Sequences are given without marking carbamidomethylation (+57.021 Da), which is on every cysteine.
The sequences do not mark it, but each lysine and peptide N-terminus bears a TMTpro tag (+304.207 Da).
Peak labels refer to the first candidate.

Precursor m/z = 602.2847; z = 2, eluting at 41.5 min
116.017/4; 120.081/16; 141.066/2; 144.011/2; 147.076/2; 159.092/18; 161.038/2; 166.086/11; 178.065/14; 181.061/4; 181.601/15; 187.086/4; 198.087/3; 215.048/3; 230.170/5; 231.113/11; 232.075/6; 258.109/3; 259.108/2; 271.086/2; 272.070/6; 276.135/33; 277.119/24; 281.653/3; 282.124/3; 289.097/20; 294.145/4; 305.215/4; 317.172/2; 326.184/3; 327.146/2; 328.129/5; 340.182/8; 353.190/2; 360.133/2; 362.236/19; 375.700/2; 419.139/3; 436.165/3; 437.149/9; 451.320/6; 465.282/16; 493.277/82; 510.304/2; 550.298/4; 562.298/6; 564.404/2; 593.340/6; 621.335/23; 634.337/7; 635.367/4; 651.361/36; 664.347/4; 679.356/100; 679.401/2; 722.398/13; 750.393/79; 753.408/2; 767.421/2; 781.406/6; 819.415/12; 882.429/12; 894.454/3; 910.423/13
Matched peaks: 166.086 = y_1, 294.145 = y_2, 362.236 = b_1, 493.277 = b_2, 679.356 = b_3, 750.393 = b_4, 910.423 = b_5, 276.135 = y_2-H2O, 277.119 = y_2-NH3, 436.165 = y_3-H2O, 437.149 = y_3-NH3, 465.282 = a_2, 651.361 = a_3, 722.398 = a_4, 882.429 = a_5, 232.075 = internal AC, 289.097 = internal CQ, 360.133 = internal ACQ, 120.081 = imm(F), 159.092 = imm(W), 305.215 = tag ion
Possible identities:
* GMWACQF (confidence 99%)
Mods: only the fixed ones
Chemical formula: C48[13C]7H79N11[15N]2O13S2
Share of listed intensity explained: 72%
Bonds covered: 6 of 6
Source protein: R86 (Serpinb9b, Q9DAV6)
Species: Mus musculus
Termini: one end was not made by the enzyme

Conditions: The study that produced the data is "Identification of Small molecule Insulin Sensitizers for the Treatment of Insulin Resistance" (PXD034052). Sample organism: Mus musculus. Sample conditions: multiplex: pooled TMTpro-16plex channels of mixed experimental conditions. Peptides were generated by digestion with trypsin. Instrument: Orbitrap Eclipse, HCD.